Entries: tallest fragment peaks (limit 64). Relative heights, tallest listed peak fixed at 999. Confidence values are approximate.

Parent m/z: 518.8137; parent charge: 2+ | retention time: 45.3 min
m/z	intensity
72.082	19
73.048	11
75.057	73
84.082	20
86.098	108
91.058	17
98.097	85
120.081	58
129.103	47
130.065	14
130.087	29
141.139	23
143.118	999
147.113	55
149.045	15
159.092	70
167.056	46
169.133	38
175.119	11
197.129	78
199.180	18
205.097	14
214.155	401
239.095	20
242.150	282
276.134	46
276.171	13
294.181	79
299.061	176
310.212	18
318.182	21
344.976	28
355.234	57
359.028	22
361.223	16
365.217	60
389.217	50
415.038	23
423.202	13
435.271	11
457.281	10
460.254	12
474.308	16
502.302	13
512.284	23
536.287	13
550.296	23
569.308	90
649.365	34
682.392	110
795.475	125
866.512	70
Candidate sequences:
#1 [Carbamidomethyl]-IAILGFAFK, probability 0.85
PTMs: carbamidomethylation on the N-terminus | Molecular formula: C52H81N11O11 | Precursor error: +1.1 ppm | Share of listed intensity explained: 74% | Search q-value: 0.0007 | From protein: UDP-glucose 6-dehydrogenase (UGDH, O60701) | Residues: 331-339 | Species: Homo sapiens | Order not shown by the fragments: none
Annotation: 147.113 [y1]; 294.181 [y2]; 365.217 [y3]; 512.284 [y4]; 569.308 [y5]; 682.392 [y6]; 795.475 [y7]; 866.512 [y8]; 242.150 [b2]; 355.234 [b3]; 129.103 [y1-H2O]; 130.087 [y1-NH3]; 276.171 [y2-H2O]; 143.118 [a1]; 214.155 [a2]; 205.097 [GF internal]; 276.134 [GFA internal]; 318.182 [LGF internal]; 389.217 [LGFA internal]; 423.202 [GFAF internal]; 84.082 [immonium K-NH3]; 86.098 [immonium L/I]; 120.081 [immonium F]

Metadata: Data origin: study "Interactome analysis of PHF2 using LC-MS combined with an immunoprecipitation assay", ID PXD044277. The biological material was derived from Homo sapiens. Conditions of this sample: strain: HepG2; material: cells; genotype: overexpression of Flag/SBP-tagged PHF2; extract: streptavidin affinity pull-down; treatment: bait: Flag/SBP-PHF2. Digest: trypsin. Spectra were acquired by HCD fragmentation; the instrument was Q Exactive.